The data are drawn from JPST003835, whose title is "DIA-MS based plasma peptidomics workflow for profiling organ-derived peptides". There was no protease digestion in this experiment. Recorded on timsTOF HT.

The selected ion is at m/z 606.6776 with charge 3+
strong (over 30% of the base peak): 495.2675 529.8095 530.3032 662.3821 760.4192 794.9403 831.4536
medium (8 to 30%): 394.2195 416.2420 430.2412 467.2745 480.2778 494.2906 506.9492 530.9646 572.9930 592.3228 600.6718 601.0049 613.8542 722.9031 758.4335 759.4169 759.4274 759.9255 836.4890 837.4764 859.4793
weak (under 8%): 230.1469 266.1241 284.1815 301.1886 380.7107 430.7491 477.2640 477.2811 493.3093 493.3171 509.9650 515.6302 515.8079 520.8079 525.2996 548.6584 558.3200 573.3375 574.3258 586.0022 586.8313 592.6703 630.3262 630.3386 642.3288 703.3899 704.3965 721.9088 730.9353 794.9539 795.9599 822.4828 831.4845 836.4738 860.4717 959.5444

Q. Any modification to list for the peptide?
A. No.

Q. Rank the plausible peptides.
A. TKAGHPPAVKAGGMRIVQ, 0.99

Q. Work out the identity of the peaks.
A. 662.38: y13++, 794.94: y16++, 760.42: b8, 495.27: b5, 831.45: y8, 529.81: b11++, 859.48: b9, 494.29: b10++, 480.28: y9++, 601.00: precursor-NH3+++, 759.93: y15++ M+1, 572.99: y17+++, 759.42: y15++, 467.27: a5, 613.85: y12++, 592.32: b6, 600.67: precursor-H2O+++, 430.24: b9++, 394.22: internal-KAGH, 558.32: b12++, 586.83: b13++, 266.12: internal-AGH, 831.48: a9, 380.71: b8++, 493.32: internal-PPAVK, 301.19: b3, 520.81: b11-H2O++, 703.39: y6, 230.15: b2, 836.47: b17++, 477.26: b5-H2O, 959.54: y9